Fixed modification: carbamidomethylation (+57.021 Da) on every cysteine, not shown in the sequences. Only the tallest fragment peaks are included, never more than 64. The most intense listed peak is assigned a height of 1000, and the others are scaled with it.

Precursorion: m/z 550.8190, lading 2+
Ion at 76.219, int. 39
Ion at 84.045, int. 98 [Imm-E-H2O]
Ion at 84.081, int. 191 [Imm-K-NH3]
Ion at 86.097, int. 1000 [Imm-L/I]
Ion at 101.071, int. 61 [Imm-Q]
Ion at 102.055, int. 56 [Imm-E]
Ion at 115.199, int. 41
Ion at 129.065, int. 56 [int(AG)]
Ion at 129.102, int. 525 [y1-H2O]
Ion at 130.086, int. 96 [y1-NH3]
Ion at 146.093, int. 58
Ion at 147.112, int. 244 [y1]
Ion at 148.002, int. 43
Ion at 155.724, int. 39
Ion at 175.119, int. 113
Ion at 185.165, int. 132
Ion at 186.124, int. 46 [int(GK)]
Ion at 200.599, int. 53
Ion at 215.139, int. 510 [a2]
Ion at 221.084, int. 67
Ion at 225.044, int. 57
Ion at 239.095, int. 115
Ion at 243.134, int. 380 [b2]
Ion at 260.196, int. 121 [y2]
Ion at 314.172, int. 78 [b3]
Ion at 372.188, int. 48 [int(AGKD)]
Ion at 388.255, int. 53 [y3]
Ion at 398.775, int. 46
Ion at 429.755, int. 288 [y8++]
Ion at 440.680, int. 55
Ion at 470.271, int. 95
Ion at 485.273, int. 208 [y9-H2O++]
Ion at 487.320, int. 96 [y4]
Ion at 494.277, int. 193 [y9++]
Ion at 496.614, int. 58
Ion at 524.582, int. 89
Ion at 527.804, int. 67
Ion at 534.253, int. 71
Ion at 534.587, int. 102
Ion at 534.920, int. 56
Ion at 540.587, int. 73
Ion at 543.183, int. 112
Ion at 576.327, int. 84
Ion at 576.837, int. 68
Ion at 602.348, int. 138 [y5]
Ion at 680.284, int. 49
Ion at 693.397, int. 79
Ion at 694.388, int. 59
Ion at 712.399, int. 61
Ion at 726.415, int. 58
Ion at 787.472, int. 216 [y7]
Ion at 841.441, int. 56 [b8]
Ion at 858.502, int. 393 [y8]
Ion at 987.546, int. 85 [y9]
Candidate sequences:
  LEAGKDVQLK: 0.99
Modifications: none
Bonds covered: 8 of 9
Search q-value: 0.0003

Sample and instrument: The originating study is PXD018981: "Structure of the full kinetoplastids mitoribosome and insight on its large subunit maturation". The study's record names Leishmania tarentolae and Trypanosoma cruzi cruzi. Digestion protease: trypsin. The spectra were recorded on Q Exactive.